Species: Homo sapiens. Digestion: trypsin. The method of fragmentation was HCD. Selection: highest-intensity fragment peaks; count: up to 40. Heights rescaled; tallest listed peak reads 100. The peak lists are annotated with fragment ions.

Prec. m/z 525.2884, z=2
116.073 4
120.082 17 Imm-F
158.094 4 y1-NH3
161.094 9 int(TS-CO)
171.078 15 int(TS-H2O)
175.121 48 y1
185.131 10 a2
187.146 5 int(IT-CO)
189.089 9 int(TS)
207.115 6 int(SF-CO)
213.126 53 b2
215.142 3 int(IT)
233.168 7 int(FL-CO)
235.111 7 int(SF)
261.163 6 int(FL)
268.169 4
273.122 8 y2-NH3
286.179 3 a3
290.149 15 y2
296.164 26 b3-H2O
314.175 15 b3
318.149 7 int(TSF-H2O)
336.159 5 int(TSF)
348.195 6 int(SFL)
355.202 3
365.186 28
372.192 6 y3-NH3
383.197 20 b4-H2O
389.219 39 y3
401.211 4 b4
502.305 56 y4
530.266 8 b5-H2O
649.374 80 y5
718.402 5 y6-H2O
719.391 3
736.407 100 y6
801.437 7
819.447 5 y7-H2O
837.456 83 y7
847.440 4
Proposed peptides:
* (+42.01)-GITSFLVDR (0.99)
PTMs: acetylation on the N-terminus | Chemical formula: C47H76N12O15 | Calculated monoisotopic mass: 1048.5553 Da | Share of listed intensity explained: 93% | Cleavages seen: 7 of 8 | Protein's organism: Homo sapiens | Neutral mass: 1048.562 Da